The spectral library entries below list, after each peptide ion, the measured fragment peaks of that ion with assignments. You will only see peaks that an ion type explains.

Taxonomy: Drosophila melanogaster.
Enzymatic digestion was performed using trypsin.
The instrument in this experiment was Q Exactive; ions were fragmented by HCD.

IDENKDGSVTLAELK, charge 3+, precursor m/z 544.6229
102.055 296 immonium E
129.102 999 y1-H2O
130.086 369 y1-NH3
147.113 742 y1
201.123 359 a2
229.118 297 b2
242.186 78 y2-H2O
260.197 589 y2
314.171 140 LAE internal
371.228 138 y3-H2O
389.238 117 y3
460.276 372 y4
573.361 217 y5
580.831 81 y11²⁺
674.408 406 y6
759.885 133 y14²⁺
841.362 86 b8-H2O
859.372 120 b8
917.531 180 y9
1032.556 261 y10
How sure: near certain

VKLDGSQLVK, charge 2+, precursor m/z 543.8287
101.071 54 immonium Q
101.108 14 immonium K
129.102 999 y1-H2O
130.086 77 y1-NH3
147.113 128 y1
211.144 18 b2-NH3
228.170 87 b2
246.180 45 y2
273.119 21 GSQ internal
323.243 18 b3-H2O
341.218 13 QLV internal
341.255 37 b3
359.266 31 y3
386.203 28 GSQL internal
388.145 22 DGSQ internal
485.781 20 y9-NH3²⁺
494.295 96 y9²⁺
574.351 12 y5
631.378 95 y6
728.394 27 b7
746.403 139 y7
841.478 33 b8
859.487 267 y8
How sure: near certain

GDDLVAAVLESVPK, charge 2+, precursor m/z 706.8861
102.055 56 immonium E
129.102 224 y1-H2O
145.061 55 a2
147.113 132 y1
169.134 76 VP-CO internal
171.113 71 VA internal
173.056 209 b2
185.165 113 LV-CO internal
187.108 96 SV internal
197.128 82 VP internal
201.123 178 DL-CO internal
213.159 94 LV internal
226.155 102 y2-H2O
229.118 164 DL internal
242.149 140 VAA internal
243.133 97 LE internal
244.165 818 y2
270.072 64 b3-H2O
288.082 999 b3
312.154 84 LES-H2O internal
328.186 99 DLV internal
330.165 56 LES internal
342.201 57 VLE internal
343.235 103 y3
355.233 113 LVAA internal
373.171 416 a4
401.166 308 b4
430.266 124 y4
559.310 101 y5
672.395 170 y6
771.462 107 y7
842.500 189 y8
913.534 480 y9
1012.604 165 y10
How sure: near certain